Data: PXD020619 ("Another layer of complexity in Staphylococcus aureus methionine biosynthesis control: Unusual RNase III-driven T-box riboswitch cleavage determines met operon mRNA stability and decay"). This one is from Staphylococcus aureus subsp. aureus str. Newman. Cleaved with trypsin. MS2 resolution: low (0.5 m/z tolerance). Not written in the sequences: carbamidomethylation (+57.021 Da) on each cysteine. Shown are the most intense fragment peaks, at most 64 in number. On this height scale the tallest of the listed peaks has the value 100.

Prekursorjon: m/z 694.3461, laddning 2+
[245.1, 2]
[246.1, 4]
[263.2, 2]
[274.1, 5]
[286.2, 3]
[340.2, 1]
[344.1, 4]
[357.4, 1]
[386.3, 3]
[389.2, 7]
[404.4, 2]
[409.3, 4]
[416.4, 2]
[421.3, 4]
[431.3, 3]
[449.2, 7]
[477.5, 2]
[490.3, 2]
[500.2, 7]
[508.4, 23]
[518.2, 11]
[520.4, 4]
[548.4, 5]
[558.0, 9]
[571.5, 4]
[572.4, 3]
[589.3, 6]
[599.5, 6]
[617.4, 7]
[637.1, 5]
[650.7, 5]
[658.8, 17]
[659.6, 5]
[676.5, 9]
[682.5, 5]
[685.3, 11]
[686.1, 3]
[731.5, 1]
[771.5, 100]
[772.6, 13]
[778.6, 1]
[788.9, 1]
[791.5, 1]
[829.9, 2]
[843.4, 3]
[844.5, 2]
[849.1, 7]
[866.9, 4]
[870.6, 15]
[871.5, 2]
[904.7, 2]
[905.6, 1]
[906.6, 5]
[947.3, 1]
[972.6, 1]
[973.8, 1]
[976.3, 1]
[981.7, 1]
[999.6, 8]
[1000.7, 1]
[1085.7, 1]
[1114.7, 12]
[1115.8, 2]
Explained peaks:
- 771.5: y6
- 386.3: y6++
- 870.6: y7
- 999.6: y8
- 1114.7: y9
- 558.0: y9++
- 274.1: b2
- 389.2: b3
- 518.2: b4
- 617.4: b5
- 843.4: b7
- 286.2: y2-NH3
- 500.2: b4-H2O
- 599.5: b5-H2O
- 246.1: a2
- 490.3: a4
- 589.3: a5
- 685.3: precursor-H2O++
- 772.6: y6 isotope
- 844.5: b7 isotope
- 871.5: y7 isotope
- 1000.7: y8 isotope
- 1115.8: y9 isotope
First choice: SWDEVPEEIKR
Probability correct: 99%
Mods: none
Calculated monoisotopic mass: 1386.6779 Da
Mass error: -0.2 ppm
Cleavages seen: 5 of 10
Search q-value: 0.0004
Source protein: Iron-sulfur cluster assembly SufBD family protein SAV0846 (SAV0846, Q99VF9)
Order not shown by the fragments: S1-W2, P6-E7, E8-R11